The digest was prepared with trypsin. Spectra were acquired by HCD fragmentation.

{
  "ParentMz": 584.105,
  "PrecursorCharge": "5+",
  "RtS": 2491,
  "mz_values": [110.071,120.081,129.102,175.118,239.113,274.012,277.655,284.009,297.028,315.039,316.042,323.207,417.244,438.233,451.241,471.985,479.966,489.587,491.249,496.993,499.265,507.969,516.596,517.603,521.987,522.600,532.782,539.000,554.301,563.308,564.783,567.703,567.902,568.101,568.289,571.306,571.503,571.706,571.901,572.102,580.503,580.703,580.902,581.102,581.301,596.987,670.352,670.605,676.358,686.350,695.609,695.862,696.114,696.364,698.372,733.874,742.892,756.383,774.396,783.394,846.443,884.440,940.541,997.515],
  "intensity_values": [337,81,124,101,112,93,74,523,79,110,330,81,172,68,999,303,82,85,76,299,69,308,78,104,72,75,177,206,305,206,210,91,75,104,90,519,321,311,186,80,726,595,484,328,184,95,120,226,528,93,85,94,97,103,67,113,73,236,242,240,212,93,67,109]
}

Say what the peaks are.
| m/z | ion |
|---|---|
| 110.07 | immonium H |
| 120.08 | immonium F |
| 175.12 | y1 |
| 239.11 | b2 |
| 277.66 | y4^2+ |
| 323.21 | int(PPK) |
| 417.24 | y3 |
| 438.23 | int(PPKD) |
| 451.24 | y11^3+ |
| 489.59 | y12^3+ |
| 491.25 | b8^2+ |
| 499.27 | y8^2+ |
| 522.60 | b13^3+ |
| 554.30 | y4 |
| 563.31 | y9^2+ |
| 564.78 | b9^2+ |
| 571.31 | precursor-64^5+ |
| 571.50 | precursor-64^5+ iso1 |
| 571.71 | precursor-64^5+ iso2 |
| 571.90 | precursor-64^5+ iso3 |
| 580.50 | precursor-18^5+ |
| 580.70 | precursor-17^5+ |
| 580.90 | precursor-17^5+ iso1 |
| 581.10 | precursor-17^5+ iso2 |
| 581.30 | precursor-17^5+ iso3 |
| 596.99 | y15^3+ |
| 676.36 | y11^2+ |
| 733.87 | y12^2+ |
| 756.38 | y6 |
| 774.40 | b13-18^2+ |
| 783.39 | b13^2+ |
| 846.44 | y14^2+ |
| 884.44 | y7 |
| 997.52 | y8 |

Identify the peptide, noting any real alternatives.
HTQIRPTM[Oxidation]FPPKDPEKLQAMHLER (99%)

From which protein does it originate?
RNA cytosine C(5)-methyltransferase NSUN2 (NSUN2, Q08J23), residues 385 to 408.

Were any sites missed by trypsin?
2, after K12 and K16.

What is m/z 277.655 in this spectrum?
That's y4^2+ at m/z 277.655, in other words the last 4 residues (HLER), charge 2+.

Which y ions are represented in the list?
y1, y3, y4, y6, y7, y8, y9, y11, y12, y14 and y15.